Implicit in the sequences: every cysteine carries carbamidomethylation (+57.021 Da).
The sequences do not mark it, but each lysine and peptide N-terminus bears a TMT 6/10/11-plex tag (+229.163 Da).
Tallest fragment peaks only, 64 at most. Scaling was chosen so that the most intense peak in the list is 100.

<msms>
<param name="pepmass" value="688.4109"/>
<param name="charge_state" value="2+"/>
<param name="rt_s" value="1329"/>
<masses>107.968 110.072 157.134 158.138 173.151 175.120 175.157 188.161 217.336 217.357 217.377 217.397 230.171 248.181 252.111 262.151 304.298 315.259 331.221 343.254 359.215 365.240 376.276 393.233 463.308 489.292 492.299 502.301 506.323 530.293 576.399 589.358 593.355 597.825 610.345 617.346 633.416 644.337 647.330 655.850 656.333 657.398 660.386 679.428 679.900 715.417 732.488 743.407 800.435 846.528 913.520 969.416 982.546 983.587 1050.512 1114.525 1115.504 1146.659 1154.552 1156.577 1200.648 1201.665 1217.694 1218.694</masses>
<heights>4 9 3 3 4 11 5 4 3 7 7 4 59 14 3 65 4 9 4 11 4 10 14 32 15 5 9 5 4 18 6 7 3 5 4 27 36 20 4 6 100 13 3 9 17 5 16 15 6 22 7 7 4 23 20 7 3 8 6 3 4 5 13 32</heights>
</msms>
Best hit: YHNVGLSK
P(correct): 99%
Elemental formula: C57[13C]8H104N14[15N]2O16 | Theoretical neutral mass: 1374.8025 Da | Backbone bonds with an ion: 7 of 7 | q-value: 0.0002 | Precursor neutral mass: 1374.807 Da | Order taken from the database: none
Fragment assignments: 110.072 H immonium | 230.171 intact tag | 365.240 a1 | 376.276 y1 | 393.233 b1 | 463.308 y2 | 492.299 y7^2 | 502.301 a2 | 530.293 b2 | 576.399 y3 | 633.416 y4 | 644.337 b3 | 679.900 parent-17^2 | 715.417 a4 | 732.488 y5 | 743.407 b4 | 800.435 b5 | 846.528 y6 | 913.520 b6 | 982.546 b7-18 | 983.587 y7

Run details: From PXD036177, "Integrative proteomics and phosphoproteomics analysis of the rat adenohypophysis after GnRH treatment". The biological material was derived from Rattus norvegicus. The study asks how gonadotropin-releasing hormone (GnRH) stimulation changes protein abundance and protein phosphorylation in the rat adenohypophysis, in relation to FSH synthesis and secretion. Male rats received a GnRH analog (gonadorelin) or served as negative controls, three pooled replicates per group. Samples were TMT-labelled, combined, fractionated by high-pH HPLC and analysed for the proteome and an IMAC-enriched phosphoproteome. The enzyme used for digestion was trypsin. Data were collected with HCD fragmentation on Q Exactive HF.